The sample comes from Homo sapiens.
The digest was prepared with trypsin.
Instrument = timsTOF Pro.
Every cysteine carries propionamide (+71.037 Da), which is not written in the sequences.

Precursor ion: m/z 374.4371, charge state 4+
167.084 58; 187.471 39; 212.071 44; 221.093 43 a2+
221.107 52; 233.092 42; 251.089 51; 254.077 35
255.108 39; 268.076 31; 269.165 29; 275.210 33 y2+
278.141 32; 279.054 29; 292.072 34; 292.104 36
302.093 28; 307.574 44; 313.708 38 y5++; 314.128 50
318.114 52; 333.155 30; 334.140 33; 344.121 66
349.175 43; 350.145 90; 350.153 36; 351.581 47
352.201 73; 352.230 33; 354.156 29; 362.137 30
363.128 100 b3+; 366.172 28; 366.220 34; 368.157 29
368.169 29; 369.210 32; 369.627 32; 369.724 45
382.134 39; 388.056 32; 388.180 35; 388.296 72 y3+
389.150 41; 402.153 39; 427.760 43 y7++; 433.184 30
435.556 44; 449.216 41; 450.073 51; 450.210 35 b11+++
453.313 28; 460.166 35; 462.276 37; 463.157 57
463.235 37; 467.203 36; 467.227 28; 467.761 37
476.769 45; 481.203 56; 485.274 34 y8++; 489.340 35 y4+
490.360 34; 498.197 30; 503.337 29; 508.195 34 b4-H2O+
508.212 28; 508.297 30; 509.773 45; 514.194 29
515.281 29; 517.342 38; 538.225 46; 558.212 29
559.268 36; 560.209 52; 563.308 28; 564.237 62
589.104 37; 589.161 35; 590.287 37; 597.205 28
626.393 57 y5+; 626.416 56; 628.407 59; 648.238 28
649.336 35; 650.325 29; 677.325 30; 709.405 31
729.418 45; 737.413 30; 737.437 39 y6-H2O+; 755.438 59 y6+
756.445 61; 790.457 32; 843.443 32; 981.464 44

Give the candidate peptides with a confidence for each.
M[Oxidation]TNYDVEHTIKK [firm]

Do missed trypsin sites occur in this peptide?
missed=1; after K11.

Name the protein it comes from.
Annexin A6 (ANXA6, P08133), residues 569 to 580.

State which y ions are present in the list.
y2, y3, y4, y5, y6, y7 and y8.